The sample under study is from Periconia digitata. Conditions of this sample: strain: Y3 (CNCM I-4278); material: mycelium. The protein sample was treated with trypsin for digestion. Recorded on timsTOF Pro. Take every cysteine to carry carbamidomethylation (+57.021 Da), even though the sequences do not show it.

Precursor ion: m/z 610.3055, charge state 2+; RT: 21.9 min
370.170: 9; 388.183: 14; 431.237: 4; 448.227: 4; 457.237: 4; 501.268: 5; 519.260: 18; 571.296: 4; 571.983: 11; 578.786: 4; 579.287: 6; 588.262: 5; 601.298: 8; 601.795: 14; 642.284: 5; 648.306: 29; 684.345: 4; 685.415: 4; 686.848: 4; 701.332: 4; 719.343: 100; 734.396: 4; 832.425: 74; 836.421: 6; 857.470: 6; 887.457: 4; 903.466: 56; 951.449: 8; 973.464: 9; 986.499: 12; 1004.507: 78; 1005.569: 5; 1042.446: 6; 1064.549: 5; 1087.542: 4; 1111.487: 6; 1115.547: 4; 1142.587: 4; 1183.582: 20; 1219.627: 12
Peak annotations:
370.17  b4-H2O
388.18  b4
448.23  y3
501.27  b5
519.26  y4
601.30  prec-H2O++
601.80  prec-NH3++
648.31  y5
701.33  y6-H2O
719.34  y6
832.43  y7
903.47  y8
986.50  y9-H2O
1004.51  y9
1087.54  y10-H2O
Hits:
1. NTTAIAEAWSR | 99%
Formula: C52H82N16O18 | Matched intensity: 74% | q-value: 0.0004 | Protein: Tubulin alpha chain (PDIGIT_LOCUS4591, A0A9W4UB85) | Location: 381-391 | Organism: Periconia digitata | Observed mass: 1218.596 Da | Order taken from the database: N1-T2, W9-R11